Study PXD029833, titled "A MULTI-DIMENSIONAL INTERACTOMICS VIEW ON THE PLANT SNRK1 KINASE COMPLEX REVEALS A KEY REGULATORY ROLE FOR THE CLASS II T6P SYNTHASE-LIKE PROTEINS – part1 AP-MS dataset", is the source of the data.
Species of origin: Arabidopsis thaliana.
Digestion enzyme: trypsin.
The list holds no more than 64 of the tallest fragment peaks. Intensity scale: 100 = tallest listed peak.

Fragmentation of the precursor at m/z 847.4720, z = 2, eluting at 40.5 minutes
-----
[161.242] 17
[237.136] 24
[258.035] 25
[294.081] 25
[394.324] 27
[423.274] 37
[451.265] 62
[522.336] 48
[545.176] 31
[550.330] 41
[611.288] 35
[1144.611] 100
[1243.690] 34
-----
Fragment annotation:
y11 1144.611
y12 +V 1243.690
b4 451.265
b5 +V 550.330
a4 423.274
a5 522.336
internal-HV 237.136
What it could be:
* SLLHVAASFGHSQIVK: 60%
Measured neutral mass: 1692.929 Da